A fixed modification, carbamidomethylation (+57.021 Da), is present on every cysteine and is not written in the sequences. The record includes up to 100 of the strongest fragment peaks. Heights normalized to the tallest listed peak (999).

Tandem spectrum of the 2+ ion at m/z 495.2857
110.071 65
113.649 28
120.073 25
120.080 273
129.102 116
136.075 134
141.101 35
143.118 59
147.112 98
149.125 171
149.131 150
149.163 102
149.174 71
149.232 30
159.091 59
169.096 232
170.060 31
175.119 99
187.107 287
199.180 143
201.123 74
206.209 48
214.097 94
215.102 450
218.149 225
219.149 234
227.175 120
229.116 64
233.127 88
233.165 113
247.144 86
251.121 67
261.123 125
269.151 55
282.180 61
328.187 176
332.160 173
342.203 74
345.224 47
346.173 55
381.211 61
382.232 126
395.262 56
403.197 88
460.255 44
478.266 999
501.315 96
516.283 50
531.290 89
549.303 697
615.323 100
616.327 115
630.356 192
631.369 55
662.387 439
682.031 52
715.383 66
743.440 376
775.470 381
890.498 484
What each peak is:
147.11  y1 +K
218.15  y2 +A
381.21  y3 +Y
478.27  y4 +P
549.30  y5 +A
662.39  y6 +L
775.47  y7 +L
890.50  y8 +D
215.10  b2 +VD
328.19  b3 +L
129.10  y1-18
201.12  y2-17
460.26  y4-18
187.11  a2
141.10  int. AP-28
169.10  int. AP
199.18  int. LL-28
227.18  int. LL
229.12  int. DL
233.13  int. PY-28
261.12  int. PY
282.18  int. LAP
332.16  int. APY
342.20  int. DLL
395.26  int. LLAP
403.20  int. APYA
136.08  imm. Y
Sequence: VDLLAPYAK - 99%
Calculated mass: 988.5593 Da
Precursor error: -2.5 ppm
Intensity explained: 64%
Protein match: ATP synthase F(1) complex subunit beta, mitochondrial (ATP5F1B, P06576)
Residues: 190-198
Protein's organism: Homo sapiens
Measured neutral mass: 988.557 Da
Stretches of unproven order: none

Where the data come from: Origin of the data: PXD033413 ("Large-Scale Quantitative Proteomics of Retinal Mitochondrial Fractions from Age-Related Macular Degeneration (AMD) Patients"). Material from Homo sapiens was analysed. Protein cleavage by trypsin. Data acquired on Orbitrap Fusion Lumos.